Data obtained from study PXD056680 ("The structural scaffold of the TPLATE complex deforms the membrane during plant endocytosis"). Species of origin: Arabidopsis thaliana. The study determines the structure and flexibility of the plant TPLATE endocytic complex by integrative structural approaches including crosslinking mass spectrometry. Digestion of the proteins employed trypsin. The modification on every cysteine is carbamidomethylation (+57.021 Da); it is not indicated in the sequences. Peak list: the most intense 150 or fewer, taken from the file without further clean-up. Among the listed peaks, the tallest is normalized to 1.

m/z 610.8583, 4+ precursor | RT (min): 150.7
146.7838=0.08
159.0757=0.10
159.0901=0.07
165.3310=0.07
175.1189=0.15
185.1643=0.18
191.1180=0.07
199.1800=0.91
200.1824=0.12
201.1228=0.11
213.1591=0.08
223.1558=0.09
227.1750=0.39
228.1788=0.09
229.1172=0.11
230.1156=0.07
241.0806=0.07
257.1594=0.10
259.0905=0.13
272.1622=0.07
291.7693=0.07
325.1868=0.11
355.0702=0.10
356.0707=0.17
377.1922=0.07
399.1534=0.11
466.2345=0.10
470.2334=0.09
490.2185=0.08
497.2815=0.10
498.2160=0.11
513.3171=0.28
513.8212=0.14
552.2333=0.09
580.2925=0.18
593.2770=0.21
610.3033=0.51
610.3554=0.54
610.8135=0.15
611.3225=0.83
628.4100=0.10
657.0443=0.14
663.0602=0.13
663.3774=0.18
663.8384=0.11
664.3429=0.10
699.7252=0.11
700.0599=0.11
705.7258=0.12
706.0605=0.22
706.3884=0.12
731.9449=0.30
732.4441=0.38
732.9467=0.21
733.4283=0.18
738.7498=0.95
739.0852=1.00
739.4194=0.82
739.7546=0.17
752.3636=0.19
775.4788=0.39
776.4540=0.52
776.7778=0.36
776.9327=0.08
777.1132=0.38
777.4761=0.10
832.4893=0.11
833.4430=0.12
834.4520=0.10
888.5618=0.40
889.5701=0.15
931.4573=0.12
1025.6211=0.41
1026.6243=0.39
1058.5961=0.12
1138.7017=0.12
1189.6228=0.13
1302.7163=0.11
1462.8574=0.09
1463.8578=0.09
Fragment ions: 175.1189 y1 +R, 628.4100 y5, 775.4788 y6 +F, 888.5618 y7 +I, 1025.6211 y8 +H, 513.3171 y8^2+, 1138.7017 y9 +I, 1462.8574 y12 +PNL, 731.9449 y12^2+, 705.7258 y18^3+, 738.7498 y19^3+ +V, 776.4540 y20^3+ +L, 227.1750 b2 +IL, 1189.6228 b11, 1302.7163 b12 +L, 776.9327 b14^2+ +IH, 257.1594 y2-NH3, 199.1800 a2, 185.1643 internal LV-CO, 201.1228 internal SI, 213.1591 internal LV, 229.1172 internal VE, 241.0806 internal EE-H2O, 259.0905 internal EE, 325.1868 internal IPN, 200.1824 a2 isotope, 228.1788 b2 isotope, 513.8212 y8^2+ isotope, 706.0605 y18^3+ isotope, 706.3884 y18^3+ 2nd isotope, 732.4441 y12^2+ isotope, 732.9467 y12^2+ 2nd isotope, 739.0852 y19^3+ isotope, 739.4194 y19^3+ 2nd isotope, 739.7546 y19^3+ 3rd isotope, 889.5701 y7 isotope, 1026.6243 y8 isotope, 1463.8578 y12 isotope
Matches:
  ILVEEGHSIPNLIHIFQLIVR (prob. 0.99)
Modifications: none | Chemical formula: C114H186N30O29 | Monoisotopic mass: 2439.4002 Da | Explained intensity: 60%